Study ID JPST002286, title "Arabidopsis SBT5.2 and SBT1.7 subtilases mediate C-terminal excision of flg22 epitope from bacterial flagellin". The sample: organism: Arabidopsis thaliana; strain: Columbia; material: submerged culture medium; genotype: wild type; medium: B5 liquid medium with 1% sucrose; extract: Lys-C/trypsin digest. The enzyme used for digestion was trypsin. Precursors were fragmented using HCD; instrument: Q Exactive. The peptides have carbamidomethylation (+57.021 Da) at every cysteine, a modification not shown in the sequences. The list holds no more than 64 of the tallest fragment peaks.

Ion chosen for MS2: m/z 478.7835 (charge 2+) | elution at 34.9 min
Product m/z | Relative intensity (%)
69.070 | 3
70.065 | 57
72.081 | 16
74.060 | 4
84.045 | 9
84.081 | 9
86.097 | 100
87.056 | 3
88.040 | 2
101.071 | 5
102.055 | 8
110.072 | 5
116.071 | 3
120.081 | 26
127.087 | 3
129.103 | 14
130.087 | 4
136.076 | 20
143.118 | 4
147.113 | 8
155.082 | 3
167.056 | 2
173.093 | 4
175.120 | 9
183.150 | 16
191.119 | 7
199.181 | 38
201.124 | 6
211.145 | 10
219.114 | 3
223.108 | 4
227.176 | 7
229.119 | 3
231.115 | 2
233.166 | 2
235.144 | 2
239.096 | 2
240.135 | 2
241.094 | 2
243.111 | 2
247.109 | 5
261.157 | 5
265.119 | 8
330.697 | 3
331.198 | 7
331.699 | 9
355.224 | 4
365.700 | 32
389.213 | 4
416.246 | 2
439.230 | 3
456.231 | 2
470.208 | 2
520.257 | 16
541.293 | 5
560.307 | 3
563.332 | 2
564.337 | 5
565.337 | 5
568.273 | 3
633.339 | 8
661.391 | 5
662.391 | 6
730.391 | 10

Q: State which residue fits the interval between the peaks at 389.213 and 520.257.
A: For a gap of 131.044, the match is methionine (M), with residue mass 131.040.

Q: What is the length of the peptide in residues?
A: It contains 8 residues.

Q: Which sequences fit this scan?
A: LIPLMNQK
How sure: secure, 98%

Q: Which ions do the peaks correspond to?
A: 86.10 [imm(L/I)] | 70.07 [imm(P)] | 199.18 [a2] | 365.70 [y6++] | 183.15 [internal IP-CO] | 520.26 [y4] | 129.10 [y1-H2O] | 730.39 [y6] | 211.15 [internal IP] | 84.08 [imm(K-NH3)] | 84.05 [imm(Q-NH3)] | 633.34 [y5] | 147.11 [y1] | 227.18 [b2] | 101.07 [imm(Q)] | 130.09 [y1-NH3] | 389.21 [y3] | 87.06 [imm(N)] | 456.23 [internal PLMN] | 243.11 [internal NQ]

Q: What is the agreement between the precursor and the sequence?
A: The calculated m/z is 478.7835, so the error is 0.0 ppm.